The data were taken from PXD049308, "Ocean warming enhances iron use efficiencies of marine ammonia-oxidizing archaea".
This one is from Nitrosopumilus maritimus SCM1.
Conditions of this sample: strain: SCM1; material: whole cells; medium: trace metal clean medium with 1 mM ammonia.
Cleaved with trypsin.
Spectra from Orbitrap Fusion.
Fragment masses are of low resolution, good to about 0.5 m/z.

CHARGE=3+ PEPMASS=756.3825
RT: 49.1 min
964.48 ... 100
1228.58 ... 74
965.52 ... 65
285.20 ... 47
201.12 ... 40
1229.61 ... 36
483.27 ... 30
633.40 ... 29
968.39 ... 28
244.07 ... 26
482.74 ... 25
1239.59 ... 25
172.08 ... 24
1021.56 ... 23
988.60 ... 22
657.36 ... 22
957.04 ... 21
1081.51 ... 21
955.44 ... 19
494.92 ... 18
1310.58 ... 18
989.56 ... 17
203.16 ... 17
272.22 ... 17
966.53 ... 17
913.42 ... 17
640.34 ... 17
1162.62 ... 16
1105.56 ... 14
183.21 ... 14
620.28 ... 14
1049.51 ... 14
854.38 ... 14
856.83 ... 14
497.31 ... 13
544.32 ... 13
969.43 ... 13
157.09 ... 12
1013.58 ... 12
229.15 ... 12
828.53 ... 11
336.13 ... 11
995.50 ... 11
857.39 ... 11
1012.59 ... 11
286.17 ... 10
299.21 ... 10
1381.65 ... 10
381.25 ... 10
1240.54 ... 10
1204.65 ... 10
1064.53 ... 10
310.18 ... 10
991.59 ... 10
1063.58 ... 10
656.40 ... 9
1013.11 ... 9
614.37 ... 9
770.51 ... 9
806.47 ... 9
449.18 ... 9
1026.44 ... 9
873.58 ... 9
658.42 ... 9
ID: ALNMNIIGYDVVPIDEEFSK 90%
Molecular formula: C102H159N23O33S
Cleavages seen: 8 of 19
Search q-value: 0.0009
Species: Nitrosopumilus maritimus
Measured neutral mass: 2266.126 Da
Annotation:
964.48 ... 100 y8
1228.58 ... 74 n/a
965.52 ... 65 y8 isotope
285.20 ... 47 n/a
201.12 ... 40 n/a
1229.61 ... 36 n/a
483.27 ... 30 n/a
633.40 ... 29 n/a
968.39 ... 28 n/a
244.07 ... 26 n/a
482.74 ... 25 y8^2+
1239.59 ... 25 n/a
172.08 ... 24 n/a
1021.56 ... 23 n/a
988.60 ... 22 n/a
657.36 ... 22 b6
957.04 ... 21 n/a
1081.51 ... 21 n/a
955.44 ... 19 n/a
494.92 ... 18 n/a
1310.58 ... 18 n/a
989.56 ... 17 n/a
203.16 ... 17 n/a
272.22 ... 17 n/a
966.53 ... 17 n/a
913.42 ... 17 n/a
640.34 ... 17 b6-NH3
1162.62 ... 16 y10
1105.56 ... 14 b10
183.21 ... 14 n/a
620.28 ... 14 n/a
1049.51 ... 14 n/a
854.38 ... 14 n/a
856.83 ... 14 n/a
497.31 ... 13 n/a
544.32 ... 13 b5
969.43 ... 13 n/a
157.09 ... 12 a2
1013.58 ... 12 n/a
229.15 ... 12 n/a
828.53 ... 11 n/a
336.13 ... 11 n/a
995.50 ... 11 n/a
857.39 ... 11 n/a
1012.59 ... 11 n/a
286.17 ... 10 n/a
299.21 ... 10 b3
1381.65 ... 10 n/a
381.25 ... 10 y3
1240.54 ... 10 n/a
1204.65 ... 10 b11
1064.53 ... 10 n/a
310.18 ... 10 n/a
991.59 ... 10 n/a
1063.58 ... 10 y9
656.40 ... 9 n/a
1013.11 ... 9 n/a
614.37 ... 9 n/a
770.51 ... 9 b7
806.47 ... 9 n/a
449.18 ... 9 n/a
1026.44 ... 9 n/a
873.58 ... 9 n/a
658.42 ... 9 b6 isotope